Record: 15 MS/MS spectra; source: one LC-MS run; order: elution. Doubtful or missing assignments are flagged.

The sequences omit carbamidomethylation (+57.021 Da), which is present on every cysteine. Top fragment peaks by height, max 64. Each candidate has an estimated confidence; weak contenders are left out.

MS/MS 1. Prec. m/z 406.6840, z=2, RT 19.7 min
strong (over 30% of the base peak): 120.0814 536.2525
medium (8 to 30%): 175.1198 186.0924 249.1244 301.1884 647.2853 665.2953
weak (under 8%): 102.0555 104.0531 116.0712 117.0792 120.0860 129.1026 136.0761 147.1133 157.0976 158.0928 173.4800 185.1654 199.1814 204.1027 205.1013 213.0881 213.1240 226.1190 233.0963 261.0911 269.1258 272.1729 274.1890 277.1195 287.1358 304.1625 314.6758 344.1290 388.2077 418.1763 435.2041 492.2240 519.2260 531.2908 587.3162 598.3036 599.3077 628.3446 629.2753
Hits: not identified

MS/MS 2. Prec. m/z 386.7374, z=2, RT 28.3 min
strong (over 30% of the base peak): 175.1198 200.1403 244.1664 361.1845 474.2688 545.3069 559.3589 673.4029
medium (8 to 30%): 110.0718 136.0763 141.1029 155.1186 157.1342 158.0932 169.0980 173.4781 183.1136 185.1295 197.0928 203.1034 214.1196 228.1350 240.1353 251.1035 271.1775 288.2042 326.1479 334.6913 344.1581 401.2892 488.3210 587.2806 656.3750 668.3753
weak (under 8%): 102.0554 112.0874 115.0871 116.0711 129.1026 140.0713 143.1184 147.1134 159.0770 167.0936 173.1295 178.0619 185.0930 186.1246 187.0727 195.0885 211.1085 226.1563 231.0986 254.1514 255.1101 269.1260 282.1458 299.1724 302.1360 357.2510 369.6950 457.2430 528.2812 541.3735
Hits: {"VNASLIR": "confident"}
Elemental formula: C33H61N11O10
Share of listed intensity explained: 28%
Backbone bonds with an ion: 6 of 6
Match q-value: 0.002
Stretches of unproven order: none
Peak identities:
y1	175.12
y6	673.40
y5	559.36
y6-17	656.38
y4	488.32
y1-17	158.09
b2	214.12
y3	401.29
y2-17	271.18
y2	288.20
b2-17	197.09
imm R-17	112.09
a2	186.12

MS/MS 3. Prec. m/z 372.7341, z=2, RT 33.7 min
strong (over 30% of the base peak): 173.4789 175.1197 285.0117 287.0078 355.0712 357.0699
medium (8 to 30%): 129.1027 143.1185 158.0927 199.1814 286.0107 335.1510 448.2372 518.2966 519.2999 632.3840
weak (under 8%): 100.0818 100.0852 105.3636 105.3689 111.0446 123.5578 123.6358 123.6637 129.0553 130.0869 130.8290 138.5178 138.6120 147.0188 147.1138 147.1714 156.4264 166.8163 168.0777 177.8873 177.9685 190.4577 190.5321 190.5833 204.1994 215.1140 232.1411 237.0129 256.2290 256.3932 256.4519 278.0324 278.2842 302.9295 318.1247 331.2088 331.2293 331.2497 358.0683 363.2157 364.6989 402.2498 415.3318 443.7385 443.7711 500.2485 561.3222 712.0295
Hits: no confident match

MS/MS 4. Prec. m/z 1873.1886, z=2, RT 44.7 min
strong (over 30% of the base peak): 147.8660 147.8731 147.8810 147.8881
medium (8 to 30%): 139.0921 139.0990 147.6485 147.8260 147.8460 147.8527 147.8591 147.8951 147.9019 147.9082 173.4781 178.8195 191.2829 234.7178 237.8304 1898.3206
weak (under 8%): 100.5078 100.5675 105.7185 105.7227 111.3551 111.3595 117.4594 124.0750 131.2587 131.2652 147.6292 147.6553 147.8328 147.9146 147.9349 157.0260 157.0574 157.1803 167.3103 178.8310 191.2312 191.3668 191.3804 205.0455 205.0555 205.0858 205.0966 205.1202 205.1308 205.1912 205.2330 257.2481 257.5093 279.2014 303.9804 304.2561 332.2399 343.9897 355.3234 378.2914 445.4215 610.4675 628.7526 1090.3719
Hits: no peptide assigned

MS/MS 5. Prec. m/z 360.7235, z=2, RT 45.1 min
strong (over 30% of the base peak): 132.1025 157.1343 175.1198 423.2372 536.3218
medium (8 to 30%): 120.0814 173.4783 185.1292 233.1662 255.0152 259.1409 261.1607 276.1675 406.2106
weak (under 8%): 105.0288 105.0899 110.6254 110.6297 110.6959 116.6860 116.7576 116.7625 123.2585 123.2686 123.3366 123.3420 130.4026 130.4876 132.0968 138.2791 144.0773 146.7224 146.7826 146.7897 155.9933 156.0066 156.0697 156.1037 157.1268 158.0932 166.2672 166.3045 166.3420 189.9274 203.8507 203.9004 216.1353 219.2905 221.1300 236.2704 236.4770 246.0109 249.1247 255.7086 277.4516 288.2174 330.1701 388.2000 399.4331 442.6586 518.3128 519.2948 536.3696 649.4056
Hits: unidentified

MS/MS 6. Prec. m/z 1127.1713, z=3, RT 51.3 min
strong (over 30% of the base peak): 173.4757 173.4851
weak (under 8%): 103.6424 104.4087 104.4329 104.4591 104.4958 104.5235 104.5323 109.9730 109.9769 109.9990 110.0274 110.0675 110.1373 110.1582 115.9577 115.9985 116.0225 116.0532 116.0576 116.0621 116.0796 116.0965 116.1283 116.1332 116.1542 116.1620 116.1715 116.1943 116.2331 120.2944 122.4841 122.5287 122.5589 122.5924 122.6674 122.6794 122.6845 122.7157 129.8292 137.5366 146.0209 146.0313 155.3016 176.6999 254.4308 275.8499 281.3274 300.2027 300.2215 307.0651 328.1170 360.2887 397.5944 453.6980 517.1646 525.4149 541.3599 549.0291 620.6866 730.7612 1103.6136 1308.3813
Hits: unknown

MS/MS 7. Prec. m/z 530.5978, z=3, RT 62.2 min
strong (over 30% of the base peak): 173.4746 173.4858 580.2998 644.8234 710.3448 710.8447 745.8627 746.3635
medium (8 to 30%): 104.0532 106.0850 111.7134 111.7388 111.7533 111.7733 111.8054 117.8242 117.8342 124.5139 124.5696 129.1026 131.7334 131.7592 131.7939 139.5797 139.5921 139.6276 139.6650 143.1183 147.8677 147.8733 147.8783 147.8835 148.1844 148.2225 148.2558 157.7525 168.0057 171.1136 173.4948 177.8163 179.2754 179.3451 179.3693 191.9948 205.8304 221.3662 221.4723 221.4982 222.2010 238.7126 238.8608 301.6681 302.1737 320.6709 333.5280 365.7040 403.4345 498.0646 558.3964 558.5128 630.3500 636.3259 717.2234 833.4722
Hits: {"VAMESAARPEEMLR": "likely"}
Peak identities:
y12^2+ isotope	710.84
y13^2+ isotope	746.36
y12^2+	710.34
y13^2+	745.86
y10^2+	580.30
y11^2+	644.82
a2	143.12
b2	171.11
imm M	104.05

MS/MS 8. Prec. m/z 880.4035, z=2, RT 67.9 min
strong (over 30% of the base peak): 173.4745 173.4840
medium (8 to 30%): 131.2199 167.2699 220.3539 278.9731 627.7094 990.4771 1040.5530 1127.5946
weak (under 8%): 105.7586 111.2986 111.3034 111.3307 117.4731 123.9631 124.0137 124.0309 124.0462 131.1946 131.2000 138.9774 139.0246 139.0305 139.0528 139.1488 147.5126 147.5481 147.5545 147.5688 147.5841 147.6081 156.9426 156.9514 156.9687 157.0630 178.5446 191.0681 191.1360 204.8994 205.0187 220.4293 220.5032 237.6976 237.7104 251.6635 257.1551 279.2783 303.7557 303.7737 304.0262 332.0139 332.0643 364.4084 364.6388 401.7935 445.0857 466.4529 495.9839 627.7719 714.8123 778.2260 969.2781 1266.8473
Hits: {"AAEDDMSPMQDALLPR": "possible"}
Peak identities:
y10	1127.59
y9	1040.55

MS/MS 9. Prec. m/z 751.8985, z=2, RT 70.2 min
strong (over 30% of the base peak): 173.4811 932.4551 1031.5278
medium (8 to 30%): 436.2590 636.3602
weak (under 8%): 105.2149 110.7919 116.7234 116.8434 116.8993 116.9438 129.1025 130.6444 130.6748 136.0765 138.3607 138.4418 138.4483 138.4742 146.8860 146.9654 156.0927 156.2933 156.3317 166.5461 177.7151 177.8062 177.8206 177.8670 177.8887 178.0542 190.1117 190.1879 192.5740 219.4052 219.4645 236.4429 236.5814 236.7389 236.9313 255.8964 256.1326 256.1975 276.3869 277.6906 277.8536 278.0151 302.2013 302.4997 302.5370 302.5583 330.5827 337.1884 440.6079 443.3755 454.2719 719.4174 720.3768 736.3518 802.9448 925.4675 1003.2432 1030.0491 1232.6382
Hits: {"ATVSLVPDMTLEAR": "possible"}
Peak identities:
y8	932.46
y9	1031.53
y6	720.38
b5-18	454.27

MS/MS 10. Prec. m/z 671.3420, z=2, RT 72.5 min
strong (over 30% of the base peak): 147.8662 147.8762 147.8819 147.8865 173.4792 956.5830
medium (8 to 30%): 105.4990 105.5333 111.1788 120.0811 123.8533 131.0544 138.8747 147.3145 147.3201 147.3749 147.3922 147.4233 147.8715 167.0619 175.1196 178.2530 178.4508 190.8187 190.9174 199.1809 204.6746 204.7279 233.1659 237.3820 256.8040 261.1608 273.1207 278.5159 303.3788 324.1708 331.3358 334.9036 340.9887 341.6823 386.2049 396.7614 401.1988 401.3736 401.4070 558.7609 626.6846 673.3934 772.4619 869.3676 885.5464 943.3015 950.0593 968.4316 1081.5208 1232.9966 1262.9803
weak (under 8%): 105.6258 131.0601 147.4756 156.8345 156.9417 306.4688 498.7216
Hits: {"FLIVEDDFTSR": "possible"}
Peak identities:
imm F	120.08
b2	261.16
y9	1081.52
y8	968.43
a2	233.17
y1	175.12
y7	869.37
Probably co-isolated: SANIALVGELVQK, 2+, precursor 671.39. Ions: b3 273.12, b4 386.20, y6 673.39, y7 772.46, y8 885.55, y9 956.58

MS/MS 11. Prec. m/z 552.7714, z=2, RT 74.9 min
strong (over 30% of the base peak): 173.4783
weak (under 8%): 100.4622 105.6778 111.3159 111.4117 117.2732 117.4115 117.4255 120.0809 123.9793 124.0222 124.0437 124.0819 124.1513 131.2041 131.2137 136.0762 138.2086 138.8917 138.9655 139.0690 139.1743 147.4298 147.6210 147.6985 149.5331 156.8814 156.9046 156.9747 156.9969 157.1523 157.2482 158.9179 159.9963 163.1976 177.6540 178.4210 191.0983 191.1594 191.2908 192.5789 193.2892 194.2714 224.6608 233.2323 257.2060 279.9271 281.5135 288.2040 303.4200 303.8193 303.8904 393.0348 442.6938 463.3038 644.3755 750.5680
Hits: no confident match

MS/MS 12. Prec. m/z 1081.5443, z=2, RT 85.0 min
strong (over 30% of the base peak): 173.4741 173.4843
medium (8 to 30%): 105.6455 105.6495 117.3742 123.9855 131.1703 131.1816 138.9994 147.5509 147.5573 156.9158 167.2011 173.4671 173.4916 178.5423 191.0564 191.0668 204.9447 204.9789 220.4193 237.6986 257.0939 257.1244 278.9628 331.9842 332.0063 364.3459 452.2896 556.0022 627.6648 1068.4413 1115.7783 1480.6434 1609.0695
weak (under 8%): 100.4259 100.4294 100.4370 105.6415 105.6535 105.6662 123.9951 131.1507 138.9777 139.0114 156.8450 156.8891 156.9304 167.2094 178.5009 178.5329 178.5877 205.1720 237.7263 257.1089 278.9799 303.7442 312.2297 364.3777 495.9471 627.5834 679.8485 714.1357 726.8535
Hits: {"VVIISAVPSLDTGVCDMETR": "possible"}
Peak identities:
y13	1480.64
y9	1068.44
b3	312.23

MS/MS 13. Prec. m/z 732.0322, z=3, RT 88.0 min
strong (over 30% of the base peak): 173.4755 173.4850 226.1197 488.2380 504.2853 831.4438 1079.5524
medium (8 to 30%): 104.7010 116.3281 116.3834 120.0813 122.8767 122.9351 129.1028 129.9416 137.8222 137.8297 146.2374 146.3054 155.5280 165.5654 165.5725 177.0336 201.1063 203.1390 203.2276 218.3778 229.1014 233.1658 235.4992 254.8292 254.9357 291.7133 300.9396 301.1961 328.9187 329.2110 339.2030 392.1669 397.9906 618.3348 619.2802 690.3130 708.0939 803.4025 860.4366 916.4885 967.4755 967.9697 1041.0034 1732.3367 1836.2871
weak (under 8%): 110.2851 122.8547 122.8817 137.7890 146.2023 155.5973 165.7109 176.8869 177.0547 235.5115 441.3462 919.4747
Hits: {"IFDTTLRDGEQSPGATMNIK": "possible"}
Peak identities:
y8	831.44
y1-18	129.10
y18^2+ isotope	967.97
a2	233.17
imm F	120.08
y18^2+	967.48
y19^2+	1041.00

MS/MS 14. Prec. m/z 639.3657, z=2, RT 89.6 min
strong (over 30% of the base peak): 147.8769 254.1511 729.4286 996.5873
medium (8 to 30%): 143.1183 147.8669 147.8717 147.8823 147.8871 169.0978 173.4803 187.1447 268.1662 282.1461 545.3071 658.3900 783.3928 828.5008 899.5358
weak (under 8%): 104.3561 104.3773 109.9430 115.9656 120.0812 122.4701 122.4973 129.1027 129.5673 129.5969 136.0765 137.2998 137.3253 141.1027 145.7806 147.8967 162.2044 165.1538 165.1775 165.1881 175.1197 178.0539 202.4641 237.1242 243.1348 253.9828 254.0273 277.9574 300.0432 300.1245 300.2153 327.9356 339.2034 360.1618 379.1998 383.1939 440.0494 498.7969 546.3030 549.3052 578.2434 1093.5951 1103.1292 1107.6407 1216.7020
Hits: no reliable match

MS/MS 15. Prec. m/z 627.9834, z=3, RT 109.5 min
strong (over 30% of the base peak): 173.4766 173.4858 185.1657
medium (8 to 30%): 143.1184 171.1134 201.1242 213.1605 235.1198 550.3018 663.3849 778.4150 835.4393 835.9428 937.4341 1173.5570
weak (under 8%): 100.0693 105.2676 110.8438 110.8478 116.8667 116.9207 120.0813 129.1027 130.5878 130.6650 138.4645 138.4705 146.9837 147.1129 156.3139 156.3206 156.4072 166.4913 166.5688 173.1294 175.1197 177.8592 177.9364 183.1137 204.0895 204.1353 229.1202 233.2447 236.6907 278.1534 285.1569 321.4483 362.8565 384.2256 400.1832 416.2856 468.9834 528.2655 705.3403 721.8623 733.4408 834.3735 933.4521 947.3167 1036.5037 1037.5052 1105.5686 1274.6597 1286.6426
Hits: {"IDPHPLEGSGTDLDLFR": "probable"}
Elemental formula: C83H128N22O28
Share of listed intensity explained: 12%
Backbone bonds with an ion: 5 of 16
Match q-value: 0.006
Stretches of unproven order: I1-D2, P3-T11, D14-F16
Peak identities:
y4	550.30
y6	778.42
a2	201.12
y5	663.38
y1	175.12
imm F	120.08
b2	229.12
Probably co-isolated: LVGGVAVIHVGAATETEMK, 3+, precursor 628.01. Ions: y1 147.11, b2 213.16, y2 278.15, y9 937.43, y10 1036.50, y11 1173.56, y12 1286.64

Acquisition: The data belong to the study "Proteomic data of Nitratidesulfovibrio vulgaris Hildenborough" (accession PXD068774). This sample is of Nitratidesulfovibrio vulgaris str. Hildenborough origin. Cell pellets freeze-thaw lysed, deoxycholate, DTT/IAA, in-solution trypsin digestion, BSA spike, C18 ziptip desalting; nanoLC C18 120-min gradient, Orbitrap Fusion positive mode, CID MS2 in ion trap, label-free. Sample details: strain: Hildenborough DSM 644; material: whole cell pellet; treatment: no sulfamethoxazole; dose: 0 µM; medium: hydrogen, acetate, sulfate; time: day 31, late stationary phase; extract: tryptic digest of crude extract. The peptides result from digestion with trypsin. Fragmentation was carried out by HCD, with Orbitrap Fusion as the instrument.